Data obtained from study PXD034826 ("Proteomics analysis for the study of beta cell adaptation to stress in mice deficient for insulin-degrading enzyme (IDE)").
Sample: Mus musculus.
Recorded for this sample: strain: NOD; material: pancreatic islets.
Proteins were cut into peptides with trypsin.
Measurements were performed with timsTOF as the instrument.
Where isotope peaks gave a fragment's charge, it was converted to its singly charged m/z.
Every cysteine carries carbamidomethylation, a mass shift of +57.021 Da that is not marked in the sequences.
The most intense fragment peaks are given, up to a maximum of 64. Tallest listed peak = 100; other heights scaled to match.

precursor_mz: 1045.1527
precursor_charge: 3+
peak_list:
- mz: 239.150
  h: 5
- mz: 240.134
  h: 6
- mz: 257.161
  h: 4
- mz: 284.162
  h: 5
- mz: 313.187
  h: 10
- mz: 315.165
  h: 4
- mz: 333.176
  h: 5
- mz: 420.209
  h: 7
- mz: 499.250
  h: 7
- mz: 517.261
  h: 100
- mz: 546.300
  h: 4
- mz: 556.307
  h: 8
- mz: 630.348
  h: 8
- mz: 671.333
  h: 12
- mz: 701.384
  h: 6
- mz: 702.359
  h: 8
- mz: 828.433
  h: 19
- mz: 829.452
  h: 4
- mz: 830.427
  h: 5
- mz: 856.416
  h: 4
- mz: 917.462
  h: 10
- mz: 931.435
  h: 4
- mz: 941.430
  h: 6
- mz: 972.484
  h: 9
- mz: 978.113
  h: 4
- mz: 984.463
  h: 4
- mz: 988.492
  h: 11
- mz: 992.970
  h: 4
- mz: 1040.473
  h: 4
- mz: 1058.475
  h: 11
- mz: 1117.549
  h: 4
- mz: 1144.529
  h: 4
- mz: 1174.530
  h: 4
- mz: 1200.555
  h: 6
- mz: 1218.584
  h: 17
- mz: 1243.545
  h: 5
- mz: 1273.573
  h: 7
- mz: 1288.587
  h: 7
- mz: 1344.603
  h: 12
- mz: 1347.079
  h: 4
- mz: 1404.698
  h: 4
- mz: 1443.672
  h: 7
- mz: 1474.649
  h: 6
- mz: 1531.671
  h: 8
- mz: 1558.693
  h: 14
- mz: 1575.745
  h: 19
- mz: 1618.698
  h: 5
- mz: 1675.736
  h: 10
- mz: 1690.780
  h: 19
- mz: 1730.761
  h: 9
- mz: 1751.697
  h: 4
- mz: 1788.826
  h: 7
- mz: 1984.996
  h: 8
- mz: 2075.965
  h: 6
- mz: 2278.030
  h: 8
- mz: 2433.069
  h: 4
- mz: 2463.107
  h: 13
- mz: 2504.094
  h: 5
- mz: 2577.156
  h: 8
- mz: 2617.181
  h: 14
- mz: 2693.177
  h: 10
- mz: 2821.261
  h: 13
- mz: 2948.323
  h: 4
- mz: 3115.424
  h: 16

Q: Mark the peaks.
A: 333.176 -> y(3) | 420.209 -> y(4) | 517.261 -> y(5) | 630.348 -> y(6) | 701.384 -> y(7) | 830.427 -> y(8) | 917.462 -> y(9) | 988.492 -> y(10) | 1117.549 -> y(11) | 1218.584 -> y(12) | 702.359 -> y(14)(2+) | 1575.745 -> y(16) | 1690.780 -> y(17) | 2075.965 -> y(21) | 2278.030 -> y(23) | 2463.107 -> y(25) | 2693.177 -> y(27) | 1347.079 -> y(27)(2+) | 2821.261 -> y(28) | 313.187 -> b(3) | 556.307 -> b(5) | 671.333 -> b(6) | 856.416 -> b(8) | 1058.475 -> b(10) | 1273.573 -> b(12) | 1344.603 -> b(13) | 1443.672 -> b(14) | 1558.693 -> b(15) | 1730.761 -> b(17) | 2433.069 -> b(24) | 2504.094 -> b(25) | 2617.181 -> b(26) | 315.165 -> y(3)-18 | 499.250 -> y(5)-18 | 1200.555 -> y(12)-18 | 1040.473 -> b(10)-18 | 1243.545 -> b(25)-18(2+) | 257.161 -> int QK

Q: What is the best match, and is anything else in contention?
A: AIQKDDGQSDSQAVDGDGKTEASEALPSEGK
Match confidence: 0.99

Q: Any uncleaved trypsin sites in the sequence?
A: Cleavage did not occur after K4 and K19; the total is 2.

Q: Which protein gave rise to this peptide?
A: Chromogranin-A (Chga, P26339), residues 272 to 302.

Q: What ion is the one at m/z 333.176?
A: m/z 333.176, ion y(3), the last 3 residues (EGK), charge 1+.

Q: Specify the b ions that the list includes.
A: b3, b5, b6, b8, b10, b12, b13, b14, b15, b17, b24, b25 and b26.